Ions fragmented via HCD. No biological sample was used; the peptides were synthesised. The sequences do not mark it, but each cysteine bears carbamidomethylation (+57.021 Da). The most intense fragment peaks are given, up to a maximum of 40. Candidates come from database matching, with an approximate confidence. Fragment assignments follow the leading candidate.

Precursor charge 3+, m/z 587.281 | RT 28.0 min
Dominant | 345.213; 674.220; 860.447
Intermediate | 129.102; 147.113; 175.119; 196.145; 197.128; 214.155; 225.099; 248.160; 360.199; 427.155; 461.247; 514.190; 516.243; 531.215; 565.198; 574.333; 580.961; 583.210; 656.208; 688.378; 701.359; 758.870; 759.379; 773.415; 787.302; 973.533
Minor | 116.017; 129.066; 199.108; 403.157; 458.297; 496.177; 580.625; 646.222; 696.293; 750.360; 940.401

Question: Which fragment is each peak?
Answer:
ion	m/z
y1-18	129.102
y1	147.113
int(PT)	199.108
b2	225.099
y2	248.160
y3	345.213
int(SSNN)	403.157
b4	427.155
y4	458.297
b5-18	496.177
b5	514.190
a6	646.222
b6-18	656.208
b6	674.220
y7	773.415
b7	787.302
y8	860.447
y9	973.533

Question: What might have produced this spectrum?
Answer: SHSDSCILSSNNLPTK [very strong, 99%]

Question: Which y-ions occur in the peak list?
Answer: y1, y2, y3, y4, y7, y8 and y9.

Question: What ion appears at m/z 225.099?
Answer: m/z 225.099 is b2: the first 2 residues (SH), charge 1+.

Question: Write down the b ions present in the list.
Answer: b2, b4, b5, b6 and b7.